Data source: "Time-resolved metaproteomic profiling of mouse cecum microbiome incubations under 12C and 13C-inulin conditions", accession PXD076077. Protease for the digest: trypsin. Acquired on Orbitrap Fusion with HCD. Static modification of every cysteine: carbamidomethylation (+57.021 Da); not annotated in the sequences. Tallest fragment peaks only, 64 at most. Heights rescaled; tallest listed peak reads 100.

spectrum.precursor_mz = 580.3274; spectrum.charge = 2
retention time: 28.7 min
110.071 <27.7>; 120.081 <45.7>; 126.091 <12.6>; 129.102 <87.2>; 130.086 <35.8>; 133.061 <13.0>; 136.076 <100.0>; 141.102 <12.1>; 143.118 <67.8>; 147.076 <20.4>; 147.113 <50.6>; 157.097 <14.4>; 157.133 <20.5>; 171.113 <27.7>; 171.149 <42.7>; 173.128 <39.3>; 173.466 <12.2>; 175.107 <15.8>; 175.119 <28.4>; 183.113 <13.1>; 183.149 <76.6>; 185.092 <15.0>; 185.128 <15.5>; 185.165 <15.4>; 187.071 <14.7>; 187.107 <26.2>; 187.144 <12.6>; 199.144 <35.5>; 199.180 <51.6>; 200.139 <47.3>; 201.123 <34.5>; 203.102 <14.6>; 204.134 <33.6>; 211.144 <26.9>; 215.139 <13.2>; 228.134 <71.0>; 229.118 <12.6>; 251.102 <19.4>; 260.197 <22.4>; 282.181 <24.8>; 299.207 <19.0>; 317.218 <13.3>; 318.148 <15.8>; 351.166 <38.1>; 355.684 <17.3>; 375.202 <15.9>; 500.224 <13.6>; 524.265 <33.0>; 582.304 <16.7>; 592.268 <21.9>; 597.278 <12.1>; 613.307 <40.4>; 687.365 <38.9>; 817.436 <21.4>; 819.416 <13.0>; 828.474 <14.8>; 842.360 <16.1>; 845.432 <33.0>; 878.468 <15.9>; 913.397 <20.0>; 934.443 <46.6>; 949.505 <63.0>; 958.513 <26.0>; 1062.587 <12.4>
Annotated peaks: y1 = 147.113 | y8 = 878.468 | y9 = 949.505 | y10 = 1062.587 | b2 = 211.144 | b3 = 282.181 | y1-H2O = 129.102 | y1-NH3 = 130.086 | a2 = 183.149 | F immonium = 120.081
Interpretation: PIAAQQGISFK (0.65); or none of these (0.35)
Precursor neutral mass: 1158.640 Da